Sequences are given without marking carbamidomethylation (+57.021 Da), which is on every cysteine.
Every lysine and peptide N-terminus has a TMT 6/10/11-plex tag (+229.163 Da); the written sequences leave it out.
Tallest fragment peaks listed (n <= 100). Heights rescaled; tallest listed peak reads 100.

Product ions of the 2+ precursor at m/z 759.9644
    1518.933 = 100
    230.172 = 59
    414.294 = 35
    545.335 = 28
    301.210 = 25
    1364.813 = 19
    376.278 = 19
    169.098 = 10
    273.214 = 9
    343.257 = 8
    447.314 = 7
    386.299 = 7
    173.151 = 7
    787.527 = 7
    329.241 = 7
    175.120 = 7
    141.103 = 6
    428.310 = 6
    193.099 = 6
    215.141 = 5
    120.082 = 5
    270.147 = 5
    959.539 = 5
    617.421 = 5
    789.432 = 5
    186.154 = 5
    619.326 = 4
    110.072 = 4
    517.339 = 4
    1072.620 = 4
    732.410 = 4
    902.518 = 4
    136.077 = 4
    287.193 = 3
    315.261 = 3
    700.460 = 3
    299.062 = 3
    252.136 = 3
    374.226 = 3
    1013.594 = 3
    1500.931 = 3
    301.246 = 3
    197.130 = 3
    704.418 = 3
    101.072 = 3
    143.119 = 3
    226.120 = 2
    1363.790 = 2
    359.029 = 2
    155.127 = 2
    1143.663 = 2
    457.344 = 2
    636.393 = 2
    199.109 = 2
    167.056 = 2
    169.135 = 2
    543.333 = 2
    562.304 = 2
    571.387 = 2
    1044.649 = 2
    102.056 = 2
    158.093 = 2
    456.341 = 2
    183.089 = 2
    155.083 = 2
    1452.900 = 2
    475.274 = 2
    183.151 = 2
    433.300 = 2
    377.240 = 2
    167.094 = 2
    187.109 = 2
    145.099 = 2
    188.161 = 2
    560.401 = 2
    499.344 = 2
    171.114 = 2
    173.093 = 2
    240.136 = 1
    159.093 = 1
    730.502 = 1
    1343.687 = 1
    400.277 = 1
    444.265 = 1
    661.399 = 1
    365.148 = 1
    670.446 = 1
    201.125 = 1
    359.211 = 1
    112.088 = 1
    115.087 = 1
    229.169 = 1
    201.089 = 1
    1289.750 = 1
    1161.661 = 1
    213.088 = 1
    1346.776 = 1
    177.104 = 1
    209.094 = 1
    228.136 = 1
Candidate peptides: {"GSTSGIGLGIAK": 0.90}
Mods: only the fixed ones
Monoisotopic mass: 1517.9183 Da
Matched intensity: 43%
Backbone bonds with an ion: 11 of 11
Taxon: Cupriavidus necator
Precursor neutral mass: 1517.914 Da
Cleavage: one end was not made by the enzyme
Matched peaks: 1518.93: p | 230.17: tag ion | 376.28: y1 | 447.31: y2 | 787.53: y6 | 959.54: b9 | 617.42: y4 | 789.43: b7 | 619.33: b5 | 1072.62: b10 | 732.41: b6 | 902.52: b8 | 287.19: b1 | 374.23: b2 | 704.42: a6 | 1143.66: b11 | 562.30: b4 | 1044.65: y9 | 475.27: b3 | 560.40: y3 | 730.50: y5

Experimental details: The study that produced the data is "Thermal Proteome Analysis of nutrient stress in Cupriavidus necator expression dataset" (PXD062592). Sample from Cupriavidus necator H16. Sample conditions: strain: H16; material: cells. Proteolysis: trypsin. Mass spectrometer used: Q Exactive. Fragments with a clear isotope pattern were recalculated as singly charged ions.